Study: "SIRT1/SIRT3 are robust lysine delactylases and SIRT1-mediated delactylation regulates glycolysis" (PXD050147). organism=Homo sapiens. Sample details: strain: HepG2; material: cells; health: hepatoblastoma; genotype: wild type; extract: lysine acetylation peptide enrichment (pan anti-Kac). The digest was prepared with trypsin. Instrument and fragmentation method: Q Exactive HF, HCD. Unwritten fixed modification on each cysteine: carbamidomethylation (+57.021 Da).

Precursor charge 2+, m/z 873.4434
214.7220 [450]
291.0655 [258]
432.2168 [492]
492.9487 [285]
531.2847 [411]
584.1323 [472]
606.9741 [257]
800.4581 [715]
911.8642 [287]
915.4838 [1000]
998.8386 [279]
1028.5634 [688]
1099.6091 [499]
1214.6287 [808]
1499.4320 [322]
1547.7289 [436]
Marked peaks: 432.2168 y(3), 531.2847 y(4), 800.4581 y(6), 915.4838 y(7), 1028.5634 y(8), 1099.6091 y(9), 1214.6287 y(10), 1547.7289 y(13)
Candidates, best first:
* VVDSMDALDK[+42.0106]VVQER | 0.99
Modified residues: acetylation on K10; Calculated monoisotopic mass: 1744.8666 Da; Precursor error: +3.3 ppm; Backbone bonds with an ion: 8 of 14; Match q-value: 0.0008; Source protein: Large ribosomal subunit protein uL29m (MRPL47, Q9HD33); Measured neutral mass: 1744.872 Da